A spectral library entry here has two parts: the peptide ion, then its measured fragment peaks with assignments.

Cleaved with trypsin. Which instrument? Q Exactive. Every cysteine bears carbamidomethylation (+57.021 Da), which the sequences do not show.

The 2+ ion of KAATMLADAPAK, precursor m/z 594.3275
```
84.082 -> 999 Imm-K-NH3,
86.097 -> 74 Imm-L/I,
91.058 -> 35,
101.108 -> 90 a1,
104.053 -> 26 Imm-M,
110.072 -> 73,
129.102 -> 879 y1-H2O,
130.086 -> 137 y1-NH3,
141.102 -> 44 int. AP-CO,
147.113 -> 247 y1,
155.118 -> 112,
169.097 -> 66 int. AP,
182.129 -> 53 b2-H2O,
183.114 -> 69 b2-NH3,
185.129 -> 37 int. LA,
200.028 -> 57,
200.140 -> 97 b2,
218.151 -> 81 y2,
237.098 -> 35,
239.095 -> 38,
244.129 -> 25 int. AAT,
253.166 -> 28 b3-H2O,
254.151 -> 23 b3-NH3,
269.003 -> 21,
271.176 -> 67 b3,
285.010 -> 78,
286.123 -> 31 int. ATM-H2O,
297.192 -> 53 y3-H2O,
299.062 -> 26,
304.133 -> 22 int. ATM,
315.203 -> 595 y3,
354.214 -> 46 b4-H2O,
355.071 -> 75,
368.229 -> 34 y4-H2O,
386.240 -> 467 y4,
417.217 -> 23 int. ATML,
464.251 -> 59,
485.256 -> 22 b5-H2O,
494.162 -> 22,
501.268 -> 117 y5,
503.264 -> 41 b5,
564.263 -> 34,
565.201 -> 42,
572.304 -> 166 y6,
585.273 -> 29,
603.281 -> 44,
616.348 -> 68 b6,
656.308 -> 35,
674.317 -> 32,
685.389 -> 239 y7,
687.385 -> 66 b7,
703.280 -> 40,
711.134 -> 125,
721.290 -> 46,
802.414 -> 250 b8,
816.429 -> 189 y8,
855.445 -> 29 b9-H2O,
873.451 -> 214 b9,
917.477 -> 246 y9,
988.514 -> 439 y10,
1041.536 -> 65 b11,
1059.553 -> 296 y11,
1169.635 -> 80,
1187.665 -> 448
```
Match confidence: high

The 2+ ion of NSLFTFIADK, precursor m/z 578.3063
```
120.079 -> 553 Imm-F,
129.066 -> 58,
129.103 -> 250 y1-H2O,
130.086 -> 130 y1-NH3,
136.076 -> 99,
143.118 -> 71,
147.113 -> 191 y1,
157.061 -> 154,
159.092 -> 197,
171.077 -> 35,
173.129 -> 131 int. SL-CO,
174.088 -> 214 a2,
175.119 -> 78,
184.072 -> 68 b2-H2O,
187.144 -> 80,
201.124 -> 57 int. SL,
202.082 -> 235 b2,
211.181 -> 134,
217.134 -> 94,
221.129 -> 64 int. FT-CO,
226.119 -> 50,
231.113 -> 61 int. FT-H2O,
233.165 -> 162 int. LF-CO,
238.119 -> 56,
249.124 -> 129 int. FT,
251.150 -> 120,
261.160 -> 99 int. LF,
262.140 -> 132 y2,
279.147 -> 37,
297.157 -> 149 b3-H2O,
298.140 -> 49 b3-NH3,
315.167 -> 264 b3,
333.177 -> 296 y3,
344.198 -> 68 int. LFT-H2O,
362.207 -> 148 int. LFT,
378.181 -> 202 int. FTF-H2O,
387.793 -> 40,
387.834 -> 80,
387.862 -> 47,
396.193 -> 94 int. FTF,
403.198 -> 42,
446.261 -> 229 y4,
449.246 -> 39,
451.231 -> 115,
481.283 -> 51,
489.250 -> 70,
490.305 -> 117,
491.268 -> 36,
516.285 -> 36,
564.315 -> 39,
593.331 -> 286 y5,
694.378 -> 539 y6,
711.332 -> 78,
724.346 -> 73,
725.334 -> 40,
789.414 -> 42,
823.434 -> 82 b7,
839.413 -> 42,
841.446 -> 999 y7,
890.457 -> 85,
953.461 -> 43,
954.536 -> 281 y8,
989.523 -> 36,
1051.545 -> 108
```
Match confidence: high